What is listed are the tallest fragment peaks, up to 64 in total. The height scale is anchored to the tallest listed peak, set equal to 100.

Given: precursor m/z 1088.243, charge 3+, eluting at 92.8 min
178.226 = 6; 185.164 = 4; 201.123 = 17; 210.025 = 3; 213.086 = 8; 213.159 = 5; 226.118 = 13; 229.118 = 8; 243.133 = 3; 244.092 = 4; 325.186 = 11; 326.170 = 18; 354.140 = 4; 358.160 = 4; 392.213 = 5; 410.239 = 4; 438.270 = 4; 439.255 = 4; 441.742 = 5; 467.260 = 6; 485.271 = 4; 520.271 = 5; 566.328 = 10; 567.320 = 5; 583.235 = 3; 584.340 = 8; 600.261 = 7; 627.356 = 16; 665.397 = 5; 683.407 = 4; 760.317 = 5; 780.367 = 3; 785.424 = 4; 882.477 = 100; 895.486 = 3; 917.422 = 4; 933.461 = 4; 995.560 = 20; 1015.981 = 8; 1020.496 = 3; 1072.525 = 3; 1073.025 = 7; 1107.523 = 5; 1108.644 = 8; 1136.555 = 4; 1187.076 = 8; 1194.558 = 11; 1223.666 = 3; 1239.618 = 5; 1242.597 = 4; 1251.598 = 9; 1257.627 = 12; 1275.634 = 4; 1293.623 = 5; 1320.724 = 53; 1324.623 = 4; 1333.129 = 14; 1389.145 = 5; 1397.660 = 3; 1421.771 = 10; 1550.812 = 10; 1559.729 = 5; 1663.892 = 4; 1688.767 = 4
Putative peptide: VGTVAGVVTESSSTPQVIETPDIIPSAPQNLR (good)
Molecular formula: C141H236N38O50; Calculated monoisotopic mass: 3261.7093 Da; Matched intensity: 68%; Bond coverage: 14 of 31; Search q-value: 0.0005; Order not shown by the fragments: V1-G6, T9-T14, P15-V17, S26-A27, P28-R32
Assignments:
627.356: y5
785.424: y7
882.477: y8
441.742: y8^2
995.560: y9
1108.644: y10
1223.666: y11
1320.724: y12
1421.771: y13
1550.812: y14
1663.892: y15
485.271: b6
584.340: b7
683.407: b8
1275.634: b14
410.239: b5-H2O
467.260: b6-H2O
566.328: b7-H2O
665.397: b8-H2O
895.486: b10-H2O
1257.627: b14-H2O
185.164: int VI-CO
201.123: int TV
213.086: int PD
213.159: int VI
226.118: int PQ
243.133: int IE
325.186: int PQV
326.170: int PDI
438.270: int PQVI
439.255: int PDII
Likely interfering peptide: DIENQYETQITQIEHEVSSSGQEVQSSAK (3+, m/z 1088.84): b2 229.118, b3 358.160, y4 392.213, y5 520.271, b5 600.261, y9 933.461, y10 1020.496, y11 1107.523, y12 1194.558, y13 1293.623, y15 1559.729, y16 1688.767

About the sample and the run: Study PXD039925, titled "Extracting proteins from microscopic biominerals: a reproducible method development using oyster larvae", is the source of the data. Organism of origin: Magallana hongkongensis. Recorded for this sample: material: larval shell; time: larva. Enzymatic digestion was performed using trypsin. Instrument used: Orbitrap Fusion Lumos. Fragmentation used: HCD.